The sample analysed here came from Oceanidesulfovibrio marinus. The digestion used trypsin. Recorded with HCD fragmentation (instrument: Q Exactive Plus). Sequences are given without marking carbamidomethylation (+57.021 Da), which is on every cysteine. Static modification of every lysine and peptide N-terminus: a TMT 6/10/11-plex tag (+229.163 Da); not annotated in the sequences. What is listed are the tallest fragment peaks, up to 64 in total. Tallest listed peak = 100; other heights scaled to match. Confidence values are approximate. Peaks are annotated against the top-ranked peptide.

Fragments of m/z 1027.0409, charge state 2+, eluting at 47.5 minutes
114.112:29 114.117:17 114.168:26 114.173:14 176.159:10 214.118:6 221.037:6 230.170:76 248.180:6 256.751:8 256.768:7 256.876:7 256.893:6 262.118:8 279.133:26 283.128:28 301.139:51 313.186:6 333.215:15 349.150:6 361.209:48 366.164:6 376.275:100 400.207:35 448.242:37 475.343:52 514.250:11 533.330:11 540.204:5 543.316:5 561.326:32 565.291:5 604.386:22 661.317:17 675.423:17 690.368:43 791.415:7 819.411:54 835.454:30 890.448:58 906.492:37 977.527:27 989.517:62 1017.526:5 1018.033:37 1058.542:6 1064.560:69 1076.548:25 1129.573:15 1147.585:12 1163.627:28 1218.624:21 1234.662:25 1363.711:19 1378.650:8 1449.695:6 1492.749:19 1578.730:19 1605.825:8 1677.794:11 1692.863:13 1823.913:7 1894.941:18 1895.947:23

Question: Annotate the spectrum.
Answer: 230.170 (intact tag), 333.215 (a1+), 361.209 (b1+), 376.275 (y1+), 448.242 (b2+), 475.343 (y2+), 533.330 (a3+), 543.316 (b3-H2O+), 561.326 (b3+), 604.386 (y3+), 675.423 (y4+), 690.368 (b4+), 791.415 (a5+), 819.411 (b5+), 835.454 (y5+), 890.448 (b6+), 906.492 (y6+), 977.527 (y7+), 989.517 (b7+), 1018.033 (prec-H2O++), 1058.542 (b8-H2O+), 1064.560 (y8+), 1076.548 (b8+), 1129.573 (b9-H2O+), 1147.585 (b9+), 1163.627 (y9+), 1218.624 (b10+), 1234.662 (y10+), 1363.711 (y11+), 1378.650 (b11+), 1449.695 (b12+), 1492.749 (y12+), 1578.730 (b13+), 1605.825 (y13+), 1677.794 (b14+), 1692.863 (y14+)

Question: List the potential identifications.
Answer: MSIEEAVSAACAEVK, high

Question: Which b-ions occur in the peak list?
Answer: b1, b2, b3, b4, b5, b6, b7, b8, b9, b10, b11, b12, b13 and b14.

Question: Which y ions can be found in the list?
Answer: y1, y2, y3, y4, y5, y6, y7, y8, y9, y10, y11, y12, y13 and y14.

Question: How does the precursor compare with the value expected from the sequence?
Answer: The calculated m/z equals 1027.0391; accordingly, the error equals +1.7 ppm.

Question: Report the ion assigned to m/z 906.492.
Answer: The signal at m/z 906.492 is annotated y6+: the last 6 residues (ACAEVK), charge 1+.